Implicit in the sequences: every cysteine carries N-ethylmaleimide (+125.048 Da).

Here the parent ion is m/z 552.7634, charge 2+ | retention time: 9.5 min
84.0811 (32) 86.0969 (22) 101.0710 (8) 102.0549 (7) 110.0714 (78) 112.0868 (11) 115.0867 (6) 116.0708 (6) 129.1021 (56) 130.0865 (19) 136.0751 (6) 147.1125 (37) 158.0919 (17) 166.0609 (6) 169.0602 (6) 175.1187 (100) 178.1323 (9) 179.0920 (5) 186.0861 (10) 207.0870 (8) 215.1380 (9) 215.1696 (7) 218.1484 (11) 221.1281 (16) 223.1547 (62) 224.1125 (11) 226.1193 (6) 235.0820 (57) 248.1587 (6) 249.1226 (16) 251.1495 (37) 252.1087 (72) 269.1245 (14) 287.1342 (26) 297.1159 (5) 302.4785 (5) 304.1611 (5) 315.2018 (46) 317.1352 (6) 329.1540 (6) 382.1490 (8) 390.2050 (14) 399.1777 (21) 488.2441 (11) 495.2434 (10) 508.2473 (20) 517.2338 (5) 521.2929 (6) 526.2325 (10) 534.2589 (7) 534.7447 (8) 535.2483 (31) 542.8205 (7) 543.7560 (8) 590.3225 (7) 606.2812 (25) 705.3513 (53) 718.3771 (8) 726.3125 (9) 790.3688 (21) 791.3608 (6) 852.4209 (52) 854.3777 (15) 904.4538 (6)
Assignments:
m/z 175.1187: y1 +R
m/z 390.2050: y4 +AGS
m/z 606.2812: y6 +SE
m/z 705.3513: y7 +V
m/z 852.4209: y8 +F
m/z 495.2434: y9²⁺ +H
m/z 252.1087: b2 +NH
m/z 399.1777: b3 +F
m/z 158.0919: y1-NH3
m/z 235.0820: b2-NH3
m/z 382.1490: b3-NH3
m/z 224.1125: a2
m/z 543.7560: parent-NH3²⁺
m/z 102.0549: imm. E
m/z 110.0714: imm. H
m/z 112.0868: imm. R-NH3
Leading candidate: NHFVSEAGSR selected as M+1
P(correct): 80%
Other contenders: HIYNM(ox)DPAK [15%]
Different peptides fit this precursor.
Neutral mass: 1103.512 Da (M+1 peak)

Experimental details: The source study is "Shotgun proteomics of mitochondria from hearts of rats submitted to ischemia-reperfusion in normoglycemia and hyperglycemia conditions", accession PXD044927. Species sampled: Rattus norvegicus. Recorded for this sample: material: cardiac mitochondria; treatment: ex vivo ischemia-reperfusion; medium: hyperglycemic Krebs-Henseleit buffer. The digesting enzyme was trypsin. The data come from Q Exactive HF.